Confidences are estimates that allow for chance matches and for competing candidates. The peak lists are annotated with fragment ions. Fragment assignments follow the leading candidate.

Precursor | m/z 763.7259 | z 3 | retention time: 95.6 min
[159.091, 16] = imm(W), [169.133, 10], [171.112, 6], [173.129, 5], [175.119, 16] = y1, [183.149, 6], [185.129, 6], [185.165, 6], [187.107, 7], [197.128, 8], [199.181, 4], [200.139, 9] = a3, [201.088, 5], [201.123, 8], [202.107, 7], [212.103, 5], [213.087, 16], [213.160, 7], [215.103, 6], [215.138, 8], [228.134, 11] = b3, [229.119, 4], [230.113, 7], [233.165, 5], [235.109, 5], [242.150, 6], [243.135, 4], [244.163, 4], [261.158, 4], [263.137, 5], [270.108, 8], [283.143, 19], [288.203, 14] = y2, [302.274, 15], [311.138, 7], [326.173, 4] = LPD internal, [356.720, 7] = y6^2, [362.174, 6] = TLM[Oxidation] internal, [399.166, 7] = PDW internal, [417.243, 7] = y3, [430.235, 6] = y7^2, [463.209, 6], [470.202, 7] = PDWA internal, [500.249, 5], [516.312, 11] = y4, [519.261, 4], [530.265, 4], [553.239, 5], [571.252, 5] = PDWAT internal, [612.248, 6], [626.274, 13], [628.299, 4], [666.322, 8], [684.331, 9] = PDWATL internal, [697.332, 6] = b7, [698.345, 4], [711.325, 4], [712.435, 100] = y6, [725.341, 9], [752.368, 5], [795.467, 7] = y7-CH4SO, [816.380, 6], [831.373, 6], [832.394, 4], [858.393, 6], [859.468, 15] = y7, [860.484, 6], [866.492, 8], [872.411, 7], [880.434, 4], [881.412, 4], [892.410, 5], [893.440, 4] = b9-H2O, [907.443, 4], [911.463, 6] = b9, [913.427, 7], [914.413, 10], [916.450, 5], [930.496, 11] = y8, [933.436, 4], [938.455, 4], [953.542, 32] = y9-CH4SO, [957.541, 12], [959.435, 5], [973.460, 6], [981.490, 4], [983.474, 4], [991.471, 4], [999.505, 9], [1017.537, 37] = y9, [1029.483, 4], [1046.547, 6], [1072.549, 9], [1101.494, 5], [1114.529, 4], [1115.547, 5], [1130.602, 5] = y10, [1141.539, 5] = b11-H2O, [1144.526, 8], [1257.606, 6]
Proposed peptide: GGLPDWATLM[Oxidation]TISAM[Oxidation]PVVELR
Chance of being right: 99%
Precursor error: +0.6 ppm
Share of listed intensity explained: 43%
Backbone bonds with an ion: 12 of 20
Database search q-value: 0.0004
Protein: Small multi-drug export protein (Esi_0038_0035, D8LLW4)
Location: 164-184
Organism: Ectocarpus siliculosus
Measured neutral mass: 2288.156 Da
Residues the ladder does not order: G1-L3, P4-A7, T8-L9, M10-T11, P16-V17

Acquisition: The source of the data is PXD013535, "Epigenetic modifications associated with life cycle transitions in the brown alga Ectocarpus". The specimen is from Ectocarpus siliculosus. Histones acid-extracted from isolated nuclei, TCA-precipitated, separated on 14% SDS-PAGE; bands excised and digested with trypsin/LysC (or chymotrypsin, ArgC, elastase); nanoLC-MS/MS on Q Exactive HF-X or TripleTOF 6600, Mascot search. The sample: strain: Ec32; material: histones from isolated nuclei; extract: acid-extracted histones, SDS-PAGE gel band, protease digest. Cleavage enzyme: trypsin. Acquisition: HCD on Q Exactive HF-X.